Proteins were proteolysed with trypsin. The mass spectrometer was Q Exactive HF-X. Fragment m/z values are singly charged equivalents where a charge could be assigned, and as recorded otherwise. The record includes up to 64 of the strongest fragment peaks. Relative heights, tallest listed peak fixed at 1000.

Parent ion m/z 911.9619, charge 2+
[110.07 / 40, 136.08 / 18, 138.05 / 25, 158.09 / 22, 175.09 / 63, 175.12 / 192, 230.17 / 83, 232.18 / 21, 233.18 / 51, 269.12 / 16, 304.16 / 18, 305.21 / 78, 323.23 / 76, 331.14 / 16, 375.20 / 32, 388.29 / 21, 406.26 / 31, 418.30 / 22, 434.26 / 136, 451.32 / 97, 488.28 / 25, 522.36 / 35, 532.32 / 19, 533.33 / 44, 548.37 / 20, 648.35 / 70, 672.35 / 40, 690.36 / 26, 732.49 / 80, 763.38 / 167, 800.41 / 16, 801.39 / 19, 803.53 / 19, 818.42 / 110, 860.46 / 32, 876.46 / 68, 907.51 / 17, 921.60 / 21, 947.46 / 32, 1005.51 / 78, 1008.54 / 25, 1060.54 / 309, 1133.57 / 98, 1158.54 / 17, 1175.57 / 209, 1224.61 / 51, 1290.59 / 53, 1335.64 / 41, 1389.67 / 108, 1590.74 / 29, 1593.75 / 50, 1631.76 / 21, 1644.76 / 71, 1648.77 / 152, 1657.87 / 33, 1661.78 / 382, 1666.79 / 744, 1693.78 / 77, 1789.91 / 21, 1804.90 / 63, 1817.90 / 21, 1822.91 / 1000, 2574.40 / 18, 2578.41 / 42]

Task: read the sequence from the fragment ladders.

Since the precursor at m/z 911.9619 has charge 2+, its neutral mass is 1821.909 Da.

Reading from the C-terminal end, the y series starts at water plus a proton (19.018):
y1 175.12: +156.10 = R
y2 304.16: +129.04 = E
y? 690.36: +386.20 = a gap that this step does not resolve
y? 818.42: +128.06 = Q
y? 947.46: +129.04 = E
y? 1060.54: +113.08 = L/I
y? 1175.57: +115.03 = D
y? 1290.59: +115.02 = D
y? 1389.67: +99.08 = V
Last y ion to whole peptide (MH+): 433.25 = E with the terminal +304.21

We read the b series from the N-terminus, starting from a proton (1.007):
b1 434.26: +433.25 = E with the terminal +304.21
b2 533.33: +99.07 = V
b3 648.35: +115.02 = D
b4 763.38: +115.03 = D
b5 876.46: +113.08 = L/I
b6 1005.51: +129.05 = E
b7 1133.57: +128.06 = Q

Sequence with mass gaps: (+304.21)-EVDDLEQ[386.20]ER. L = Leu or Ile.

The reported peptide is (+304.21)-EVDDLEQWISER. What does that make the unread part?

386.20: WIS, 386.195 by calculation
Calculated mass 1821.907 Da; observed 1821.909 Da.

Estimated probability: 99%
Matched peaks: y1 at 175.12; y2 at 304.16; y5 at 690.36; y6 at 818.42; y7 at 947.46; y8 at 1060.54; y9 at 1175.57; y10 at 1290.59; y11 at 1389.67; b1 at 434.26; b2 at 533.33; b3 at 648.35; b4 at 763.38; b5 at 876.46; b6 at 1005.51; b7 at 1133.57; y1-NH3 at 158.09; y5-H2O at 672.35; y6-H2O at 800.41; y6-NH3 at 801.39; y9-NH3 at 1158.54; a1 at 406.26; precursor at 1822.91; intact tag at 305.21